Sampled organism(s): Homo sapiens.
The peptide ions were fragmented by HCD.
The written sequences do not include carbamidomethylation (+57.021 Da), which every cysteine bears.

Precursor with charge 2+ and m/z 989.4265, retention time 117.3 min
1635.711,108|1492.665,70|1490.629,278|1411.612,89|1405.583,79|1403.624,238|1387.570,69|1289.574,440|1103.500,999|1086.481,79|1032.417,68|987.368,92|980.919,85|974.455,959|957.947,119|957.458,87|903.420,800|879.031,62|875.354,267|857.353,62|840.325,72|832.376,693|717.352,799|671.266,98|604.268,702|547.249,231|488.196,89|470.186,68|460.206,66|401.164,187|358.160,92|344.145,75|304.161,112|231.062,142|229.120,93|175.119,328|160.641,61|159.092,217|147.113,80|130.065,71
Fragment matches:
- 1103.500: y_10
- 974.455: y_9
- 903.420: y_8
- 717.352: y_6
- 604.268: y_5
- 832.376: y_7
- 1289.574: y_11
- 175.119: y_1
- 1490.629: y_13
- 875.354: b_8
- 1403.624: y_12
- 547.249: y_4
- 159.092: W immonium
- 401.164: b_4
- 231.062: b_2
- 304.161: y_2
- 671.266: b_7-H2O
- 229.120: DL internal
- 987.368: b_9-NH3
- 488.196: b_5
- 980.919: parent-NH3^2
- 1086.481: y_10-NH3
- 344.145: b_3
- 470.186: b_5-H2O
- 460.206: a_5
- 857.353: b_8-H2O
ID: DDLGSSNWEAADLGNEER, 0.99
Formula: C80H120N24O35 | Monoisotopic mass: 1976.8348 Da | Error: +1.8 ppm | Cleavages seen: 15 of 17 | Source protein: Small acidic protein (SMAP, O00193)